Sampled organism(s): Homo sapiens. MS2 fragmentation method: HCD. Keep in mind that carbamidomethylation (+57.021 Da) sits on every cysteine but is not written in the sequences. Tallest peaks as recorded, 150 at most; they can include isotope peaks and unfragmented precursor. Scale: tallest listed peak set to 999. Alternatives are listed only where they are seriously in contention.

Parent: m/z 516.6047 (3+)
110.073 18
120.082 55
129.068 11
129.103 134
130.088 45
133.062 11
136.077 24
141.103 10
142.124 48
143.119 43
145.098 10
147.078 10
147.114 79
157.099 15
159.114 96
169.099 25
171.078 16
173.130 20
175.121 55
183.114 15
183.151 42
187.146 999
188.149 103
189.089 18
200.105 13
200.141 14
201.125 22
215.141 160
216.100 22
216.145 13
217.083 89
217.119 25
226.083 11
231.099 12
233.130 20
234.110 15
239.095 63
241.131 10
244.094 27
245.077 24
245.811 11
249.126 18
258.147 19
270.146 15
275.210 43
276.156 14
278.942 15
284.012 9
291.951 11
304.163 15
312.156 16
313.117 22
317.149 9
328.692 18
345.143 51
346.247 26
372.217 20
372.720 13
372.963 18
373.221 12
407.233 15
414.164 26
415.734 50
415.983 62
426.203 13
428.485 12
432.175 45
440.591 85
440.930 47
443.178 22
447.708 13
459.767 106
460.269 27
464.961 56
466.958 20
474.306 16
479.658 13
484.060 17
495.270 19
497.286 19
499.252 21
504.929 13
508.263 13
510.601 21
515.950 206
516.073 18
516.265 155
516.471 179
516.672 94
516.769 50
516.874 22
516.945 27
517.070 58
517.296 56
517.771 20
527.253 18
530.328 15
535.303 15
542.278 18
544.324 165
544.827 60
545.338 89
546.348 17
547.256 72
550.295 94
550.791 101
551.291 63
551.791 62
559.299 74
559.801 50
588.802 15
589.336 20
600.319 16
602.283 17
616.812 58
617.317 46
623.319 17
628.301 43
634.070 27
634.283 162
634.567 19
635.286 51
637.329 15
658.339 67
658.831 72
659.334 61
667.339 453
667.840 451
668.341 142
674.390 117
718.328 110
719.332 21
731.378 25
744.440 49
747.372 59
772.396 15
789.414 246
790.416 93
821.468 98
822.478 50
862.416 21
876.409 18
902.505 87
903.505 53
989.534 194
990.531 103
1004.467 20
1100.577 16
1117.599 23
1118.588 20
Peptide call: TITDQSLDEAQAKK
How sure: 99%
Next best: none close
Formula: C64H110N18O26; Monoisotopic mass: 1546.7839 Da; Precursor error: +5.4 ppm
Ion assignments:
129.10 y1-H2O
130.09 y1-NH3
147.11 y1
173.13 int. SL-CO
183.11 int. SL-H2O
187.15 a2
188.15 a2 isotope
189.09 int. TD-CO
200.11 int. AQ
200.14 int. AK
201.13 int. SL
215.14 b2
216.10 int. QS
216.15 b2 isotope
217.08 int. TD
244.09 int. DQ
245.08 int. DE
275.21 y2
328.69 y6-H2O 2+
345.14 int. TDQ
346.25 y3
432.18 int. TDQS
474.31 y4
495.27 y9 2+
510.60 parent-H2O 3+
550.30 y10-H2O 2+
550.79 y10-NH3 2+
551.29 y10-NH3 2+ isotope
551.79 y10-NH3 2+ 2nd isotope
559.30 y10 2+
559.80 y10 2+ isotope
616.81 y11 2+
617.32 y11 2+ isotope
628.30 b6-H2O
658.34 y12-H2O 2+
658.83 y12-NH3 2+
659.33 y12-NH3 2+ isotope
667.34 y12 2+
667.84 y12 2+ isotope
668.34 y12 2+ 2nd isotope
674.39 y6
772.40 y7-NH3
789.41 y7
790.42 y7 isotope
902.51 y8
903.51 y8 isotope
989.53 y9
990.53 y9 isotope
1100.58 y10-NH3
1117.60 y10